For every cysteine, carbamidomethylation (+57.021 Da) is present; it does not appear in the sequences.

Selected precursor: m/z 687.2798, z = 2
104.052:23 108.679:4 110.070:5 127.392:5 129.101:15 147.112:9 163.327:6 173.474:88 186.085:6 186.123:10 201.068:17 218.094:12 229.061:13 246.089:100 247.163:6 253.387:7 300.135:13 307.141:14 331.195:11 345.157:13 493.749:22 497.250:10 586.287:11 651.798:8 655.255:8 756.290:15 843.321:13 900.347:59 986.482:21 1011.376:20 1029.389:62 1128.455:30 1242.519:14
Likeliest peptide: MNVEGSTCSTCK (confidence 0.99)
Modifications: only the fixed ones
Formula: C51H88N16O22S3
Calculated mass: 1372.5421 Da
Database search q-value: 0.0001
Precursor neutral mass: 1372.545 Da
Stretches of unproven order: M1-N2, C8-T10
Labelled peaks:
104.052 23 immonium M
108.679 4 ?
110.070 5 ?
127.392 5 ?
129.101 15 y1-18
147.112 9 y1
163.327 6 ?
173.474 88 ?
186.085 6 ?
186.123 10 ?
201.068 17 ?
218.094 12 a2
229.061 13 b2-17
246.089 100 b2
247.163 6 ?
253.387 7 ?
300.135 13 ?
307.141 14 y2
331.195 11 ?
345.157 13 b3
493.749 22 ?
497.250 10 ?
586.287 11 ?
651.798 8 ?
655.255 8 y5
756.290 15 y6
843.321 13 y7
900.347 59 y8
986.482 21 ?
1011.376 20 y9-18
1029.389 62 y9
1128.455 30 y10
1242.519 14 ?

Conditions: Sampled organism(s): Labeo rohita. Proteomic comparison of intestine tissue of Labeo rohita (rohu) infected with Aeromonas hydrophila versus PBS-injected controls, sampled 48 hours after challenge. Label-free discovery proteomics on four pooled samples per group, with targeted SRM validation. The sample: material: intestine tissue; treatment: vehicle (PBS injection); time: 48 hours post infection. The enzyme used for digestion was trypsin. Precursors were fragmented using HCD; instrument: Orbitrap Fusion.